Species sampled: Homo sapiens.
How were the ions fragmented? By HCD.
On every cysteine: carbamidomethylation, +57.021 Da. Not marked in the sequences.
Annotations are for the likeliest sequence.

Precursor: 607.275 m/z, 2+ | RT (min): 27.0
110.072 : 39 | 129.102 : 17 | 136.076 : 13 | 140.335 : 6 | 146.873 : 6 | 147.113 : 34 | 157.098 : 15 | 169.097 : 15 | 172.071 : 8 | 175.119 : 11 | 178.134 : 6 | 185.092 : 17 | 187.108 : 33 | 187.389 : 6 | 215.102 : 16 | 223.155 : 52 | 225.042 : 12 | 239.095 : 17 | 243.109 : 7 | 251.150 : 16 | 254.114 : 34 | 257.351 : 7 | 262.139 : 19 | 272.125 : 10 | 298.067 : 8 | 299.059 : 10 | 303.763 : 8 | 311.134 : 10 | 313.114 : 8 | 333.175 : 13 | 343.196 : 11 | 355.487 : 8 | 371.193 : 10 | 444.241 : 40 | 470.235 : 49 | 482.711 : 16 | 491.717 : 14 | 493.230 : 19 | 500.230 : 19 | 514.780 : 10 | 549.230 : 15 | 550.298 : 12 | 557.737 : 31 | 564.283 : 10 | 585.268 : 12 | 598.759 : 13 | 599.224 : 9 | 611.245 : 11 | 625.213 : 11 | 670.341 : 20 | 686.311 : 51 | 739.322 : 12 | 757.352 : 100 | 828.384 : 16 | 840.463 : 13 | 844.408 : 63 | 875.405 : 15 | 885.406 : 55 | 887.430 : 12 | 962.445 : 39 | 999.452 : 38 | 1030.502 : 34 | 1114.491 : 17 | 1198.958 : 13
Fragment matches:
147.113	y1+ +K
262.139	y2+ +D
333.175	y3+ +A
470.235	y4+ +H
585.268	y5+ +D
686.311	y6+ +T
757.352	y7+ +A
828.384	y8+ +A
885.406	y9+ +G
999.452	y10+ +N
500.230	y10++
1114.491	y11+ +D
557.737	y11++
215.102	b2+ +VD
129.102	y1-H2O+
491.717	y10-NH3++
549.230	y11-NH3++
311.134	b3-H2O+
187.108	a2+
598.759	p-NH3++
172.071	NG internal
243.109	NGA internal
110.072	imm H
First choice: VDNGAATDHADK, high
Modified residues: none
Chemical formula: C48H76N16O21
Share of listed intensity explained: 48%
Bonds covered: 11 of 11
Protein match: Protein TANC2 (TANC2, Q9HCD6)
Protein positions: 1153-1164
Organism: Homo sapiens
Stretches of unproven order: none